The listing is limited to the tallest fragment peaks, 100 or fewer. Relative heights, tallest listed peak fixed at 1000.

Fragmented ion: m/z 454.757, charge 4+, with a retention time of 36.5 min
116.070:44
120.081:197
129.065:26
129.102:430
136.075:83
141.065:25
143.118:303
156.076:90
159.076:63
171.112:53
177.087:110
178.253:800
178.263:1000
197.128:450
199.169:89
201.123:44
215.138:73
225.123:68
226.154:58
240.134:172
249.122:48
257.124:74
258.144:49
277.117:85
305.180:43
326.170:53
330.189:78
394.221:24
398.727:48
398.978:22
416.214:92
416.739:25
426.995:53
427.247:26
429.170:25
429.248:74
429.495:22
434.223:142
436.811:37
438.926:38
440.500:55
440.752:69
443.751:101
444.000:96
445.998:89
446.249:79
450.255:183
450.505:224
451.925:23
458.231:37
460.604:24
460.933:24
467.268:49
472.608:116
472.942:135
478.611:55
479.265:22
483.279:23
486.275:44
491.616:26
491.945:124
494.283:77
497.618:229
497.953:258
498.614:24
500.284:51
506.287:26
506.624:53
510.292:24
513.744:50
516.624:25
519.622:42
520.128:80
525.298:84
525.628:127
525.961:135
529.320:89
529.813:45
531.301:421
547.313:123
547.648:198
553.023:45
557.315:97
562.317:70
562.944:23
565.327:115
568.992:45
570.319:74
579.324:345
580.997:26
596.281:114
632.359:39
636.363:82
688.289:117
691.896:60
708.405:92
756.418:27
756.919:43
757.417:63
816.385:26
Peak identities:
  177.087 y2 +TG
  305.180 y3 +K
  434.223 y4 +E
  562.317 y5 +K
  330.189 y6 2+ +P
  478.611 y12 3+
  497.618 y13 3+ +G
  531.301 y14 3+ +T
  398.727 y14 4+
  568.992 y15 3+ +L
  426.995 y15 4+
  225.123 b2 +(pyro)-QL
  326.170 b3 +T
  479.265 b8 2+
  579.324 b10 2+ +VT
  691.896 b12 2+ +PK
  756.418 b13 2+ +E
  547.313 b14 3+ +K
  580.997 b15 3+ +T
  159.076 y2-H2O
  416.214 y4-H2O
  708.405 y12-H2O 2+
  570.319 b10-H2O 2+
  197.128 a2
  450.255 precursor-H2O 4+
  136.075 imm Y
  398.978 y14 4+ M+1
  427.247 y15 4+ M+1
  450.505 precursor-H2O 4+ M+1
  497.953 y13 3+ M+1
  547.648 b14 3+ M+1
  756.919 b13 2+ M+1
  757.417 b13 2+ M+2
Shortlist:
1. (pyro)-QLTGYRVRVTPKEKTG - 0.99
Modifications: cyclisation to pyroglutamate on the N-terminus; Elemental formula: C80H134N24O24; Calculated monoisotopic mass: 1815.0003 Da; Backbone bonds with an ion: 11 of 15; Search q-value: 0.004; Protein: Fibronectin (FN1, P02751); Position in protein: 1839-1854; Species: Homo sapiens; Precursor neutral mass: 1814.999 Da; Residues whose order the peaks leave open: Y5-R8, V9-T10

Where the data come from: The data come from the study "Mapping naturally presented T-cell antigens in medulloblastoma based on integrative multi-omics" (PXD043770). The sample was prepared from Homo sapiens. Experimental condition: material: brain tumor tissue; clinical group: medulloblastoma; extract: HLA class II immunoprecipitation (Tü39 and L243). Protease treatment was omitted before the peptides were measured. The instrument in this experiment was Orbitrap Fusion Lumos; ions were fragmented by HCD.